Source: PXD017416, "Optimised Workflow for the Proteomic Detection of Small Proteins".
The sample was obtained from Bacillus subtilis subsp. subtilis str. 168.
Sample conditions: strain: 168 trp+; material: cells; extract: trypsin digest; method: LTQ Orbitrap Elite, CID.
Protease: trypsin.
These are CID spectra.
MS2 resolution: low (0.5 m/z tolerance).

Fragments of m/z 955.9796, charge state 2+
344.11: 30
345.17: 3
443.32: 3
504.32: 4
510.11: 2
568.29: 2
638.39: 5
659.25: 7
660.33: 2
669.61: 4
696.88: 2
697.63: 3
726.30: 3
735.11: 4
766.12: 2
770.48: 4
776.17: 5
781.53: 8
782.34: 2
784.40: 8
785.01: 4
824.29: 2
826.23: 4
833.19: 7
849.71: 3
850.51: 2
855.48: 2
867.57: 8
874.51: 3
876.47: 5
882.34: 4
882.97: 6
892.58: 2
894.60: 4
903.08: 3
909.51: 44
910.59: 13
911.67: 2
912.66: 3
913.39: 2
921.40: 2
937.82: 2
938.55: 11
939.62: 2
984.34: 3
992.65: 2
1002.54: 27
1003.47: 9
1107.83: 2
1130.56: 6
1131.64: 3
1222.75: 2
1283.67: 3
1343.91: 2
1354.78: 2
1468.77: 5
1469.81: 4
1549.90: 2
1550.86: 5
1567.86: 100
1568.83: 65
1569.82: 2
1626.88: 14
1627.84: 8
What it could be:
1) [+57.0215]-VKPVSNVQPTDDMVPVE (leaning, 65%)
2) none of these (doubtful, 35%)
Observed mass: 1909.945 Da
Peak assignments:
1567.86 b14
1568.83 b14+i
909.51 b8
344.11 y3
1002.54 y9
1626.88 y15
910.59 b8+i
1003.47 y9+i
781.53 b7
1627.84 y15+i
1130.56 y10
1468.77 b13
1550.86 b14-NH3
1469.81 b13+i
443.32 y4
1131.64 y10+i
892.58 b8-NH3
568.29 b5
782.34 b7+i
1222.75 b11
1549.90 b14-H2O